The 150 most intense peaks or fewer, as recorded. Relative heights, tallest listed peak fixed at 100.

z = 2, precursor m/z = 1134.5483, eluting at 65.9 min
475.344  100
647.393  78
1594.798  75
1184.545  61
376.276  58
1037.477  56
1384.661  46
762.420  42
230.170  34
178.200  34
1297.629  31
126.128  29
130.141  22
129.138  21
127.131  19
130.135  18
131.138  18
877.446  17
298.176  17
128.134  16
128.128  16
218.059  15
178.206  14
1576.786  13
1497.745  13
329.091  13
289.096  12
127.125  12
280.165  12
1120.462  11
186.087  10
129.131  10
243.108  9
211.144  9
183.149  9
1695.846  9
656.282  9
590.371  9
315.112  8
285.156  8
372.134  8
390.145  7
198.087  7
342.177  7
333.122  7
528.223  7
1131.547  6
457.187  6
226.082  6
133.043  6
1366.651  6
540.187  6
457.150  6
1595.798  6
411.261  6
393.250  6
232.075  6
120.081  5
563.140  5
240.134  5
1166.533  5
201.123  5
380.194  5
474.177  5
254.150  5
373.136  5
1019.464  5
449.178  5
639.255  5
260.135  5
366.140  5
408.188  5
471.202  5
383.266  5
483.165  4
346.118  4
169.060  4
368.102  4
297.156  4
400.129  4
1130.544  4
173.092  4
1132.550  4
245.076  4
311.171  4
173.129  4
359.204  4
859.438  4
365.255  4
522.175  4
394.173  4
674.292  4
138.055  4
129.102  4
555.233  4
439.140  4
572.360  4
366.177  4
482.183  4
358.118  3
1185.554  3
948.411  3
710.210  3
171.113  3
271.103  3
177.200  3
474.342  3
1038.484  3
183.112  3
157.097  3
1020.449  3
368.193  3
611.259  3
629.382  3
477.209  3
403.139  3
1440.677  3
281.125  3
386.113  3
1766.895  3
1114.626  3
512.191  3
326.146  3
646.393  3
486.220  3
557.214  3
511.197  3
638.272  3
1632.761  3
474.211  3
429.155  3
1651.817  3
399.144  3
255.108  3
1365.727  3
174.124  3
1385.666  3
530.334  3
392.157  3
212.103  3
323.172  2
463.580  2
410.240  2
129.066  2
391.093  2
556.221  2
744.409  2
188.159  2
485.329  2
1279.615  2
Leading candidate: VGQGC[Carbamidomethyl]ATPLSLFC[Carbamidomethyl]DDGDVK[TMT6plex]
Certainty: firm
Modifications: carbamidomethylation on C5, carbamidomethylation on C13 and a TMT 6/10/11-plex tag on K19
Molecular formula: C93[13C]4H155N24[15N]O33S2
Theoretical neutral mass: 2267.0765 Da
Precursor mass error: +2.4 ppm
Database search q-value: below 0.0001
Protein match: Prolyl-tRNA synthetase associated domain-containing protein 1 (Prorsd1, Q9D820)
Location: 101-119
Species: Mus musculus
Measured neutral mass: 2267.082 Da
Stretches of unproven order: V1-G2
Ions assigned:
376.276	y1
475.344	y2
590.371	y3
647.393	y4
762.420	y5
877.446	y6
1037.477	y7
1184.545	y8
1297.629	y9
1384.661	y10
1497.745	y11
1594.798	y12
1695.846	y13
1766.895	y14
157.097	b2
285.156	b3
342.177	b4
674.292	b7
572.360	y3-H2O
629.382	y4-H2O
744.409	y5-H2O
859.438	y6-H2O
1019.464	y7-H2O
1020.449	y7-NH3
1166.533	y8-H2O
1279.615	y9-H2O
1366.651	y10-H2O
1576.786	y12-H2O
555.233	b6-H2O
556.221	b6-NH3
656.282	b7-H2O
173.092	int. AT
173.129	int. LS-CO
183.112	int. LS-H2O
183.149	int. PL-CO
186.087	int. GQ
201.123	int. LS
211.144	int. PL
218.059	int. GC[Carbamidomethyl]
232.075	int. C[Carbamidomethyl]A
243.108	int. GQG
280.165	int. PLS-H2O
289.096	int. GC[Carbamidomethyl]A
298.176	int. PLS
315.112	int. C[Carbamidomethyl]AT-H2O
333.122	int. C[Carbamidomethyl]AT
346.118	int. QGC[Carbamidomethyl]
390.145	int. GC[Carbamidomethyl]AT
391.093	int. C[Carbamidomethyl]DD
403.139	int. GQGC[Carbamidomethyl]
411.261	int. PLSL
120.081	F immonium
133.043	C(cam) immonium
230.170	intact tag
126.128	reporter ion
127.125	reporter ion
127.131	reporter ion
128.128	reporter ion
128.134	reporter ion
129.131	reporter ion
129.138	reporter ion
130.135	reporter ion
130.141	reporter ion
131.138	reporter ion
1038.484	y7 M+1
1185.554	y8 M+1
1385.666	y10 M+1
1595.798	y12 M+1

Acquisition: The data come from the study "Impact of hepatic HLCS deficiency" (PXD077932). Taxonomy: Mus musculus. Conditions of this sample: run type: fraction series; material: liver; genotype: Hlcs floxed; time: 24 h fasted; tmt mix: eGFP-injected control and iCre-injected Hlcs liver knockout; fraction: 15. The protein sample was treated with trypsin for digestion. Fragmentation was carried out by HCD, with Orbitrap Fusion Lumos as the instrument.